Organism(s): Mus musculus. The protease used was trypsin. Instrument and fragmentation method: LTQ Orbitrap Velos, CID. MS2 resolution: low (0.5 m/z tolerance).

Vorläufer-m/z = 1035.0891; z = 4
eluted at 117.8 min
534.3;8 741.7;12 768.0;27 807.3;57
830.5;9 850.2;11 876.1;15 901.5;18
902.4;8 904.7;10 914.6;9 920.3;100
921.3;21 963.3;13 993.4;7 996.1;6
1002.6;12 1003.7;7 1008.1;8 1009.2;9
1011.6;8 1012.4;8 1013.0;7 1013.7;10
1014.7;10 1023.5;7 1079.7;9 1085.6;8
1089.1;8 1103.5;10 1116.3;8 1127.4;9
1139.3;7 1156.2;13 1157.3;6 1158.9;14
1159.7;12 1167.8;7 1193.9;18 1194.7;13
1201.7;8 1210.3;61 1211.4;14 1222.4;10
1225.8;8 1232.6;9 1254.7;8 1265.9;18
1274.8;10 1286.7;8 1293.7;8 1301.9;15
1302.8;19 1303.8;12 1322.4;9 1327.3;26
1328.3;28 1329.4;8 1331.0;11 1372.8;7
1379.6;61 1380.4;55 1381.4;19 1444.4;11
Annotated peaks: {"920.3": "y18+++", "1379.6": "b11+ or y18++", "1210.3": "y15++", "807.3": "y15+++", "768.0": "y9++", "901.5": "b7+", "1265.9": "y28+++ or y16-H2O++", "876.1": "y11++", "1156.2": "y25+++", "1194.7": "b18++", "1002.6": "b8+", "1444.4": "y19++", "1274.8": "y16++", "1103.5": "b9+ or y23+++", "830.5": "b6+", "1012.4": "y20+++", "902.4": "b7+ isotope", "1085.6": "b9-H2O+", "1003.7": "b8+ isotope"}
Best match: (+229.16)-LESLSAATTFEPLEPVK(+229.16)DTDIQGFLK(+229.16)NEK(+229.16)
Estimated probability: 0.99
Alternative assignments: -
PTMs: a TMT 6/10/11-plex tag on the N-terminus, a TMT 6/10/11-plex tag on K17, a TMT 6/10/11-plex tag on K26 and a TMT 6/10/11-plex tag on K29 | Chemical formula: C176[13C]16H310N38[15N]4O57 | Theoretical neutral mass: 4136.3068 Da | Precursor error: +4.9 ppm | Explained intensity: 46% | Source protein: Nuclear pore complex protein Nup93 (Nup93, Q8BJ71) | Species: Mus musculus | Observed mass: 4136.327 Da | Order not shown by the fragments: L1-L4, S5-A6, P12-L13, P15-D18, T19-D20, I21-K29